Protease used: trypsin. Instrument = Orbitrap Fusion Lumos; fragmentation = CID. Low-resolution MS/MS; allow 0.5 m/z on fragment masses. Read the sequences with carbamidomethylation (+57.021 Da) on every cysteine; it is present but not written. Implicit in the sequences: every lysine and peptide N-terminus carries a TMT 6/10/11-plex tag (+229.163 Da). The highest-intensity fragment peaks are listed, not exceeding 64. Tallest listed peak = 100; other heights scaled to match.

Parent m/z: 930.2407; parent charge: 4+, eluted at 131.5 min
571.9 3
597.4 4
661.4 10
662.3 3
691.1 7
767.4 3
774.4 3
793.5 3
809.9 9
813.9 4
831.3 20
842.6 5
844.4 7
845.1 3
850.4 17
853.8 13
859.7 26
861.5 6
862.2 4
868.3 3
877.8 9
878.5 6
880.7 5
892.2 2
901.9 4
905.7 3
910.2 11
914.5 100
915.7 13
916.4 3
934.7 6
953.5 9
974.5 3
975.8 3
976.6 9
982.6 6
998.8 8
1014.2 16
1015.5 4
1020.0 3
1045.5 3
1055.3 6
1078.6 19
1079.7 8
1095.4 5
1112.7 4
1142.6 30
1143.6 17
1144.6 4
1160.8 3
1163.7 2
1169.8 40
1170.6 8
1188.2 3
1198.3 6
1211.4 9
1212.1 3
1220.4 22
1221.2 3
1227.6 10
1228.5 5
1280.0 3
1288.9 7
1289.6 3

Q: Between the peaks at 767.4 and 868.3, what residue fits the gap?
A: Between the peaks lies a gap of 100.9, matching threonine (T), for which the residue mass is 101.0.

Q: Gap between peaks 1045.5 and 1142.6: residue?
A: They sit 97.1 apart, and that matches proline (P) (residue mass 97.1).

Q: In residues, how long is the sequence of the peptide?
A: 28 residues.

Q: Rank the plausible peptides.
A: TCFETFPDKVAIQLNDTHPALSIPELM(+15.99)R - 99%

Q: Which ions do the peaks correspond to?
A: 661.4 y5, 662.3 y5 iso1, 767.4 b4, 774.4 y6, 831.3 y20+++, 850.4 b5-H2O, 859.7 b18+++, 861.5 y7, 868.3 b5, 953.5 b21+++, 974.5 y8, 998.8 b13++, 1045.5 y9, 1055.3 b14++, 1142.6 y10, 1143.6 y10 iso1, 1169.8 b16++, 1211.4 b17-H2O++, 1220.4 b17++, 1227.6 b8, 1228.5 b8 iso1, 1288.9 b18++